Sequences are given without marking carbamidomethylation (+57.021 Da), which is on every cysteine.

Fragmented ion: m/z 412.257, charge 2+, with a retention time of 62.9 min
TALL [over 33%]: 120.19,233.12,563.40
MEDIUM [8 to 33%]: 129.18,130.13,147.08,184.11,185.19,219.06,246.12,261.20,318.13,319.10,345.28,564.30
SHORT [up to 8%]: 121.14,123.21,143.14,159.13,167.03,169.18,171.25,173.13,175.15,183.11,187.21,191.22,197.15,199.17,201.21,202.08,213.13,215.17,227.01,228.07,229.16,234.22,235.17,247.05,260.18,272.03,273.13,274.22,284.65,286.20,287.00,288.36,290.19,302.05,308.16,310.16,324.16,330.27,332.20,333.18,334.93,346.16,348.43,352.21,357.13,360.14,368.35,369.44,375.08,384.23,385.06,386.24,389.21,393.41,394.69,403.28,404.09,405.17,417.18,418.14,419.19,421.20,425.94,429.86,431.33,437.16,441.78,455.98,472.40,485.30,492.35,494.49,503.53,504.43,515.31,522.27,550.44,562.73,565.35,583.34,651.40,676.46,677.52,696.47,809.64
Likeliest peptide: FLAFVVK [confident]
Formula: C43H66N8O8
Monoisotopic mass: 822.5004 Da
Order not fixed by the main ion series: none
Peak assignments:
- 129.18: y1-H2O
- 147.08: y1
- 233.12: a2
- 246.12: y2
- 261.20: b2
- 332.20: b3
- 345.28: y3
- 492.35: y4
- 563.40: y5
- 564.30: y5 isotope
- 676.46: y6

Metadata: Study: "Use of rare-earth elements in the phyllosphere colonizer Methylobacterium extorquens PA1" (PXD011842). Sample origin: Methylorubrum extorquens PA1. Experimental condition: strain: PA1; material: bacterial cells; setting: in planta (Arabidopsis thaliana phyllosphere). Peptides were generated by digestion with trypsin. Spectra from Orbitrap Fusion, fragmentation method HCD. Fragments were measured at unit resolution, so match them within 0.5 m/z.